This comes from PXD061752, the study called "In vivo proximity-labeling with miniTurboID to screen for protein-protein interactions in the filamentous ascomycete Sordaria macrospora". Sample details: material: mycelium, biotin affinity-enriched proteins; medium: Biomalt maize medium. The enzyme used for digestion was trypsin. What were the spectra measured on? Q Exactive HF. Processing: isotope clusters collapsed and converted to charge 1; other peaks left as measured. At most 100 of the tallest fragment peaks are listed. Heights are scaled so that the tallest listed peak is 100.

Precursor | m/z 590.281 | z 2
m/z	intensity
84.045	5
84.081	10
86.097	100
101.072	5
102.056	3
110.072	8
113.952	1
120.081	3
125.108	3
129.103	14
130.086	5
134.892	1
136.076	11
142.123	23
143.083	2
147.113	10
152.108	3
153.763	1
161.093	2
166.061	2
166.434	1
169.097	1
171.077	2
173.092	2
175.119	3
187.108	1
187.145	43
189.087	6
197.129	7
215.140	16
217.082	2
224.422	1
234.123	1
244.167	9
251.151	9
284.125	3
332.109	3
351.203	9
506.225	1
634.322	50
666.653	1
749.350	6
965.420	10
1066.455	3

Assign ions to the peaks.
- y1, 147.11
- y3, 351.20
- y6, 634.32
- y7, 749.35
- y9, 965.42
- b2, 215.14
- y1-H2O, 129.10
- y1-NH3, 130.09
- b2-H2O, 197.13
- a2, 187.15
- internal TS-CO, 161.09
- internal TS-H2O, 171.08
- internal TS, 189.09
- internal SE, 217.08
- internal PGE, 284.13
- internal SED, 332.11
- imm(E-H2O), 84.05
- imm(K-NH3), 84.08
- imm(L/I), 86.10
- imm(E), 102.06
- imm(F), 120.08

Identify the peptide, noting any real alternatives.
ITSEDPGEGFK (secure, 99%)

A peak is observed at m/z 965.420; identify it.
The ion observed at m/z 965.420 is y9. It represents the last 9 residues (SEDPGEGFK), charge 1+.

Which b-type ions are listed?
b2.

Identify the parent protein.
Biotin carboxylase (SMACR_09567, A0A8S8ZG96), residues 451 to 461.

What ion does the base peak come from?
The peak at m/z 86.097 is imm(L/I): the immonium ion of leucine or isoleucine.